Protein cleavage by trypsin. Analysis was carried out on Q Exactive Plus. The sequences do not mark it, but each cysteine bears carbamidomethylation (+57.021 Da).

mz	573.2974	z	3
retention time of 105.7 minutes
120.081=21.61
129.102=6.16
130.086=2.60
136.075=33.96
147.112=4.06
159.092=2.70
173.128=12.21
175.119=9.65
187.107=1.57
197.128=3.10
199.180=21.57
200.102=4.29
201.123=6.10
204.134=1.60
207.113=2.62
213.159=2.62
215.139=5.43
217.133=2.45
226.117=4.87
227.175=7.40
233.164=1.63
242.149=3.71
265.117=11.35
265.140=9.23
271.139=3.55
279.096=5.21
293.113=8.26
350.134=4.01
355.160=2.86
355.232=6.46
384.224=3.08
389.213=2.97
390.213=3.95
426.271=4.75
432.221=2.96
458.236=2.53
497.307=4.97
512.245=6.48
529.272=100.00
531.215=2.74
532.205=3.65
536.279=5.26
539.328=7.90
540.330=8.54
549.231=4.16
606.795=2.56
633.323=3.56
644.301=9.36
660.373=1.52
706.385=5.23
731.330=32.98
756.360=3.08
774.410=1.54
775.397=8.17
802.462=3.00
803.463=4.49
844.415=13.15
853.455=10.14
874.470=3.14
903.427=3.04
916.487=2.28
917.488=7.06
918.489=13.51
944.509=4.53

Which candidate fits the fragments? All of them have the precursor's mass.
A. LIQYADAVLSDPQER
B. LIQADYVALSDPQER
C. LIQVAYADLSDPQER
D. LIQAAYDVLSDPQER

D, that is, LIQAAYDVLSDPQER. b and y ions matched in the spectrum: 11 for A, 12 for B, 10 for C and 14 for D.

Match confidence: secure
Ion assignments: y1 (175.119); y3 (432.221); y4 (529.272); y4++ (265.140); y5 (644.301); y6 (731.330); y7 (844.415); b2 (227.175); b3 (355.232); b4 (426.271); b5 (497.307); b6 (660.373); b7 (775.397); b8 (874.470); y4-NH3 (512.245); a2 (199.180); int. LS-CO (173.128); int. QA (200.102); int. LS (201.123); int. VL (213.159); int. PQ (226.117); int. IQ (242.149); int. QAA (271.139); int. YD (279.096); int. AYD (350.134); int. PQE (355.160); int. IQAA (384.224); immonium Y (136.075)